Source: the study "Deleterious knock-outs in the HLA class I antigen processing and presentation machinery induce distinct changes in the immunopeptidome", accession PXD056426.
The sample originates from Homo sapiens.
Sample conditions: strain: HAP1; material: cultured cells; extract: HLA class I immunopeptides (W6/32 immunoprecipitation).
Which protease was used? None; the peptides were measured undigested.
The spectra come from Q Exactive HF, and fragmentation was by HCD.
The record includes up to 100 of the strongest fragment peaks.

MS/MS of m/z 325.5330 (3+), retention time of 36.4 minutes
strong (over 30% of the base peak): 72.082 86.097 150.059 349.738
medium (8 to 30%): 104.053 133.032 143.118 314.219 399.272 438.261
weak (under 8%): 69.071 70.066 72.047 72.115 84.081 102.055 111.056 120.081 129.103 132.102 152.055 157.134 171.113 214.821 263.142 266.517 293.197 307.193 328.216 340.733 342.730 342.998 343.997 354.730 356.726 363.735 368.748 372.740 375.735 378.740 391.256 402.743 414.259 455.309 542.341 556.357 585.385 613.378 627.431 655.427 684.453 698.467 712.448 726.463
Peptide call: AVRKSAIMV
Match confidence: possible
Alternative assignments: VAVRKSAIM (unlikely)
Different peptides fit this precursor.
Annotation (best match): immonium V (72.082), immonium L/I (86.097), immonium M (104.053), a2 (143.118), b2 (171.113), b6 (613.378), b7 (726.463), b7(2+) (363.735), b5 (542.341), immonium K-17 (84.081), a7 (698.467), a6 (585.385), b6(2+) (307.193), y7(2+) (402.743), b4 (455.309), b7-18(2+) (354.730)